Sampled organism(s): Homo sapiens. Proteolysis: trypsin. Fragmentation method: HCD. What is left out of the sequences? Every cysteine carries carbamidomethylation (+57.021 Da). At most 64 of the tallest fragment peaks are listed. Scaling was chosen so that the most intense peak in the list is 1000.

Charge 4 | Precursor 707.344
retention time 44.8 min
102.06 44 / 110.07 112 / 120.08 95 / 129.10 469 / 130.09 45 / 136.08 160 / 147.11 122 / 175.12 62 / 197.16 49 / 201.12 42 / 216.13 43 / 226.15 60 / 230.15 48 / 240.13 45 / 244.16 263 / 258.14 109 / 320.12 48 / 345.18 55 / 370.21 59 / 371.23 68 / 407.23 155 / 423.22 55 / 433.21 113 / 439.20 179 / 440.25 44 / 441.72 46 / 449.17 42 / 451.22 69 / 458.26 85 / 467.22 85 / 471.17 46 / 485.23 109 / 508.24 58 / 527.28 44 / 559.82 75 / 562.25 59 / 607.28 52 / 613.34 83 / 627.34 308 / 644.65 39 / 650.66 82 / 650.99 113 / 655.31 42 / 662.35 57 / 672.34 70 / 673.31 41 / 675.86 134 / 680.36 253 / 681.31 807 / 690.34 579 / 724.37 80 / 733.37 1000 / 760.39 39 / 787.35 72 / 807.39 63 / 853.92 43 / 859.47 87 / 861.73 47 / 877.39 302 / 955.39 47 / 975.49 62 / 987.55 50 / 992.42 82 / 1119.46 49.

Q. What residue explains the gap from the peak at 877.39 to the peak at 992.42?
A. Delta = 115.03; match: aspartate (D) (residue mass 115.03).

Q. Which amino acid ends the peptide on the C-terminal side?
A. Lysine, symbol K.

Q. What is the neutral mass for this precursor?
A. 2825.347 Da, from (m/z − 1.00728) × 4.

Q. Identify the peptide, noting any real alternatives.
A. ERDVFLVKEHPDPGSKDPEEDYPK (confidence 0.99)

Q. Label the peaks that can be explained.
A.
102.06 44 a1 / 110.07 112 Imm-H / 120.08 95 Imm-F / 129.10 469 y1-H2O / 130.09 45 y1-NH3 / 136.08 160 Imm-Y / 147.11 122 y1 / 175.12 62 none / 197.16 49 none / 201.12 42 none / 216.13 43 SK internal / 226.15 60 y2-H2O / 230.15 48 KE-CO internal / 240.13 45 KE-H2O internal / 244.16 263 y2 / 258.14 109 KE internal / 320.12 48 none / 345.18 55 none / 370.21 59 PGSK internal / 371.23 68 none / 407.23 155 y3 / 423.22 55 none / 433.21 113 none / 439.20 179 y7++ / 440.25 44 none / 441.72 46 none / 449.17 42 none / 451.22 69 none / 458.26 85 none / 467.22 85 none / 471.17 46 DPEE internal / 485.23 109 PGSKD internal / 508.24 58 none / 527.28 44 none / 559.82 75 none / 562.25 59 none / 607.28 52 none / 613.34 83 none / 627.34 308 b10++ / 644.65 39 none / 650.66 82 b17+++ / 650.99 113 b17+++ M+1 / 655.31 42 none / 662.35 57 none / 672.34 70 none / 673.31 41 none / 675.86 134 b11++ / 680.36 253 none / 681.31 807 y12++ / 690.34 579 none / 724.37 80 b12-H2O++ / 733.37 1000 b12++ / 760.39 39 b6 / 787.35 72 y14++ / 807.39 63 b21+++ / 853.92 43 b15++ / 859.47 87 b7 / 861.73 47 b22+++ / 877.39 302 y7 / 955.39 47 none / 975.49 62 b17++ / 987.55 50 b8 / 992.42 82 y8 / 1119.46 49 none.